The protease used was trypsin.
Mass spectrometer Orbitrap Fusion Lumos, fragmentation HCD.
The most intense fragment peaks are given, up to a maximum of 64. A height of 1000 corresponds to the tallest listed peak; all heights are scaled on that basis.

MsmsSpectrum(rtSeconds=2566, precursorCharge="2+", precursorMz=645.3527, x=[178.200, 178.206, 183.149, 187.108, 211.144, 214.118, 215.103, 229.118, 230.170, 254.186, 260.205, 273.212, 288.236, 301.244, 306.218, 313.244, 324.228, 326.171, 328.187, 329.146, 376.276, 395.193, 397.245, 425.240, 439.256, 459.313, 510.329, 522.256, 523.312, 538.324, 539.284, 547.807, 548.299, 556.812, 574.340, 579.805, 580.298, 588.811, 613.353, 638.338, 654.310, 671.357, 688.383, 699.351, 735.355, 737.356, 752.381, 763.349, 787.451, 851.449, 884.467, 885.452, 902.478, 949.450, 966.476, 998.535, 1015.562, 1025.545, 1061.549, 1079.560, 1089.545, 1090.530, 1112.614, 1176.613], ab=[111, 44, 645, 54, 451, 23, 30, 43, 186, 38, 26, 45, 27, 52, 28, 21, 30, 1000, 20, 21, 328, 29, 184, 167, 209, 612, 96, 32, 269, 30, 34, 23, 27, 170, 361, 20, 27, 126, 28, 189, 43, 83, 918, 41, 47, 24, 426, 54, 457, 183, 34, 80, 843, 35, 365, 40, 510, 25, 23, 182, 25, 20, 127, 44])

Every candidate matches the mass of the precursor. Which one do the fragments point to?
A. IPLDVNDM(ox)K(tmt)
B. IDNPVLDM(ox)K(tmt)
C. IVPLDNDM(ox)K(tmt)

IPLDVNDM(ox)K(tmt), listed as A. In terms of matched b and y ions, the counts are 13 for A, 7 for B and 8 for C.

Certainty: 0.99
Explained peaks: [(376.276, "y1"), (523.312, "y2"), (638.338, "y3"), (752.381, "y4"), (851.449, "y5"), (966.476, "y6"), (1079.560, "y7"), (1176.613, "y8"), (588.811, "y8++"), (211.144, "b2"), (324.228, "b3"), (439.256, "b4"), (538.324, "b5"), (459.313, "y2-CH4SO"), (574.340, "y3-CH4SO"), (688.383, "y4-CH4SO"), (735.355, "y4-NH3"), (787.451, "y5-CH4SO"), (902.478, "y6-CH4SO"), (949.450, "y6-NH3"), (1015.562, "y7-CH4SO"), (1061.549, "y7-H2O"), (1112.614, "y8-CH4SO"), (556.812, "y8-CH4SO++"), (579.805, "y8-H2O++"), (580.298, "y8-NH3++"), (306.218, "b3-H2O"), (183.149, "a2"), (510.329, "a5"), (613.353, "precursor-CH4SO++"), (326.171, "int(PLD)"), (328.187, "int(LDV)"), (329.146, "int(DVN)"), (425.240, "int(PLDV)"), (539.284, "int(PLDVN)"), (654.310, "int(PLDVND)"), (230.170, "whole tag")]